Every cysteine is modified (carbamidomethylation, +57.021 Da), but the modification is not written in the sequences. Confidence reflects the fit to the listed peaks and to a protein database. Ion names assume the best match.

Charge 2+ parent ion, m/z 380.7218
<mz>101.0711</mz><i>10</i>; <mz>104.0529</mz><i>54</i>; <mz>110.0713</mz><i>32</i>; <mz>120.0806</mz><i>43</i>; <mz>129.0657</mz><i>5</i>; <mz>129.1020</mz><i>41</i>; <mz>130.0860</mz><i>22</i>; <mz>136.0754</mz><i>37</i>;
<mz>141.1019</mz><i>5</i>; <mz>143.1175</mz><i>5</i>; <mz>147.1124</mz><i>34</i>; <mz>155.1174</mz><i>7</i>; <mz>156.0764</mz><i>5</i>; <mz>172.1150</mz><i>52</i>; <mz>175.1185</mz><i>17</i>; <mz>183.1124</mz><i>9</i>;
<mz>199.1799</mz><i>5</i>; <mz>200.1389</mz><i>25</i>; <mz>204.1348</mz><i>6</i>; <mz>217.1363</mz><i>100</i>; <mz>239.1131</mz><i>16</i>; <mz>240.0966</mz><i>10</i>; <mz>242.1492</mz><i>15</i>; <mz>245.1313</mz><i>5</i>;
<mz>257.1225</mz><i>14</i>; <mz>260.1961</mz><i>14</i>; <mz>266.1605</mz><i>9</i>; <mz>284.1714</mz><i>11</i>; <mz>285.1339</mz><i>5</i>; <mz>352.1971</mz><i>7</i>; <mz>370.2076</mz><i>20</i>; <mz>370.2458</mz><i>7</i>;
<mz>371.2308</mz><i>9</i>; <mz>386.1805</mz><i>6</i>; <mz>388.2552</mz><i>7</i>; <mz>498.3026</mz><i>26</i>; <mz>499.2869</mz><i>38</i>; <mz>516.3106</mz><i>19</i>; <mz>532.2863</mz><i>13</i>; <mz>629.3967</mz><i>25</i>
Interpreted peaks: {"147.1124": "y1", "388.2552": "y4", "516.3106": "y5", "629.3967": "y6", "245.1313": "b2", "129.1020": "y1-H2O", "130.0860": "y1-NH3", "200.1389": "y2-H2O", "370.2458": "y4-H2O", "371.2308": "y4-NH3", "499.2869": "y5-NH3", "217.1363": "a2", "242.1492": "AVA internal", "370.2076": "QAVA internal", "101.0711": "imm(Q)", "104.0529": "imm(M)"}
Sequence: MLQAVAK [75%]; alternatively MIAGVAAK [25%]
The fragments do not clearly separate these candidates.

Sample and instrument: Organisms in this study: Mycobacterium tuberculosis and Homo sapiens. Experimental condition: extract: FASP tryptic digest. Protease for the digest: trypsin. Instrument: Q Exactive; fragmentation: HCD.